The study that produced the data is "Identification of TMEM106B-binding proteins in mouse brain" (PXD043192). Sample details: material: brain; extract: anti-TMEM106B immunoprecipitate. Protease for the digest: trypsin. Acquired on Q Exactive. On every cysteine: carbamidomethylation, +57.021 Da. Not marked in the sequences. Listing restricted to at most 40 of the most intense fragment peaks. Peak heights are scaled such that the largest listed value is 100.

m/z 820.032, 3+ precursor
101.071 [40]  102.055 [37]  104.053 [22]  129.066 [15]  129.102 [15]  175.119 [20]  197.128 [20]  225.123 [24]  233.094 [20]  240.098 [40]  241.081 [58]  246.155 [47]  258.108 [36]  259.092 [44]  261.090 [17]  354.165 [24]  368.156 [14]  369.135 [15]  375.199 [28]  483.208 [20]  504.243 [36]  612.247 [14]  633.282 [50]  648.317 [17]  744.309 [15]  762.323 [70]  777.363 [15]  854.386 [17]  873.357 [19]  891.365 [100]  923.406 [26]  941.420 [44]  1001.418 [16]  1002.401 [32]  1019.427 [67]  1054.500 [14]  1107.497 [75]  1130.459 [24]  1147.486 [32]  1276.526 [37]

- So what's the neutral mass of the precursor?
  2457.074 Da, the result of (m/z minus 1.00728) times 3.

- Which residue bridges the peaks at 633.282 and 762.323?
  The step is 129.041; glutamate (E) has residue mass 129.043 and matches it.

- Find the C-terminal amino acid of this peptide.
  R, that is, arginine.

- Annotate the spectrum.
    175.12 y1 +R
  246.16 y2 +A
  375.20 y3 +E
  504.24 y4 +E
  633.28 y5 +E
  762.32 y6 +E
  891.37 y7 +E
  1019.43 y8 +Q
  1147.49 y9 +Q
  1276.53 y10 +E
  225.12 b2 +[-17.0265]-QL
  354.17 b3 +E
  483.21 b4 +E
  612.25 b5 +E
  854.39 b7 +KN
  941.42 b8 +S
  1054.50 b9 +L
  744.31 y6-H2O
  873.36 y7-H2O
  1001.42 y8-H2O
  1002.40 y8-NH3
  1130.46 y9-NH3
  923.41 b8-H2O
  197.13 a2
  240.10 int QE-H2O
  241.08 int EE-H2O
  258.11 int QE
  259.09 int EE
  101.07 immonium Q
  102.06 immonium E

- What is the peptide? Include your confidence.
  {"[-17.0265]-QLEEEKNSLQEQQEEEEEAR": "firm, 99%"}

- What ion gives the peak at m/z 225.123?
  The peak at m/z 225.123 is b2: the first 2 residues (QL), charge 1+.